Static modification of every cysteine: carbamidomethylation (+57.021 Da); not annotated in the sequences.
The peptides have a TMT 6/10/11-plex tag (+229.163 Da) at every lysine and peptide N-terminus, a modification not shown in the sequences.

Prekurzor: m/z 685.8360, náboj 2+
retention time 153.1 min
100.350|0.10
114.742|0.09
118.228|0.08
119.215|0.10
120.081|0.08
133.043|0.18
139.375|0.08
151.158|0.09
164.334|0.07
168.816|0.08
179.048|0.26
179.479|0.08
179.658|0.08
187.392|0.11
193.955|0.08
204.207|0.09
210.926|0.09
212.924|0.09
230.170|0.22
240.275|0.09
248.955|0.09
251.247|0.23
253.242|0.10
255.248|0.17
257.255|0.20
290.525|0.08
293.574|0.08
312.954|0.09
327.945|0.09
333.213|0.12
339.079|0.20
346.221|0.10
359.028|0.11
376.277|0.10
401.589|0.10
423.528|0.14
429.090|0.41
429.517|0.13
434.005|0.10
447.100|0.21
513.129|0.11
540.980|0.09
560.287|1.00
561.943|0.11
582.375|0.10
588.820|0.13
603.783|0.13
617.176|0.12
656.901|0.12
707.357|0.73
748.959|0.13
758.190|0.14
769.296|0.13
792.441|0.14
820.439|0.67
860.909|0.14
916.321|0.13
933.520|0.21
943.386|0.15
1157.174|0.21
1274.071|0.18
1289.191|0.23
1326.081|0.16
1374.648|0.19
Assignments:
120.08 imm. F
133.04 imm. C(cam)
179.05 y1
230.17 intact tag
339.08 y2
560.29 b3
707.36 b4
792.44 a5
820.44 b5
933.52 b6
Peptide: QSDFLLVCC
Assignment confidence: high, 95%
Next best: n/a
Modified residues: only the fixed ones
Molecular formula: C56[13C]4H96N13[15N]O18S2
Monoisotopic mass: 1369.6573 Da
Precursor error: +0.1 ppm
Species: Cyprinodon variegatus
Precursor neutral mass: 1369.657 Da
Stretches of unproven order: Q1-D3

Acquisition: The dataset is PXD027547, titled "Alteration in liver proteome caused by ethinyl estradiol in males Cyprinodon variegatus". Sample organism: Cyprinodon variegatus. Recorded for this sample: run type: fraction series; material: liver; sex: male; TMT mix: 5 ethinyl estradiol 100 ng/L pools and 5 solvent control (DMSO) pools; time: 7 days exposure. Proteins were digested with trypsin. Instrument: LTQ Orbitrap Elite.